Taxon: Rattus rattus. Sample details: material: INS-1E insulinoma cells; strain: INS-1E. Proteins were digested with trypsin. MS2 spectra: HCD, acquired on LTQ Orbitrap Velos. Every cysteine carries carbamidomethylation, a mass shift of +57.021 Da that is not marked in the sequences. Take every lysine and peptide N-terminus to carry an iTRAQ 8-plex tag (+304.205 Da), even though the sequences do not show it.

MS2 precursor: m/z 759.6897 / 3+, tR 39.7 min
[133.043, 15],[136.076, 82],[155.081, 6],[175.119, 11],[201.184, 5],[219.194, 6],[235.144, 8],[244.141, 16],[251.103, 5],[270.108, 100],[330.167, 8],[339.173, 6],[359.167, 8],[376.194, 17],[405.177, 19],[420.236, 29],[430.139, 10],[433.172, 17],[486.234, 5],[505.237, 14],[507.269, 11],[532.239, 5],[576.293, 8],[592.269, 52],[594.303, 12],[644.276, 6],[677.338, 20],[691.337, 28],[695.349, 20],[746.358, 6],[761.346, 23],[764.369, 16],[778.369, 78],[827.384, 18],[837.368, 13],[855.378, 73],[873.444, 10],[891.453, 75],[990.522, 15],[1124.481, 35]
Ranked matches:
  DSSTCPGDYVLSVSENSR, 99%
Chemical formula: C86[13C]7H149N26[15N]O37S
Theoretical neutral mass: 2276.0534 Da
Explained intensity: 90%
Bond coverage: 14 of 17
From protein: Crk-like protein (Crkl, Q5U2U2)
Position in protein: 40-57
Observed mass: 2276.047 Da
Identified fragments:
133.043: immonium C(cam)
136.076: immonium Y
155.081: int(PG)
175.119: y1
244.141: y2-H2O
270.108: int(PGD)
359.167: y3-NH3
376.194: y3
420.236: b1
430.139: int(CPGD)
433.172: int(PGDY)
505.237: y4
507.269: b2
532.239: int(PGDYV)
576.293: b3-H2O
592.269: y5
594.303: b3
677.338: b4-H2O
691.337: y6
695.349: b4
761.346: y7-NH3
778.369: y7
827.384: a5
837.368: b5-H2O
855.378: b5
873.444: y8-H2O
891.453: y8
990.522: y9
1124.481: b8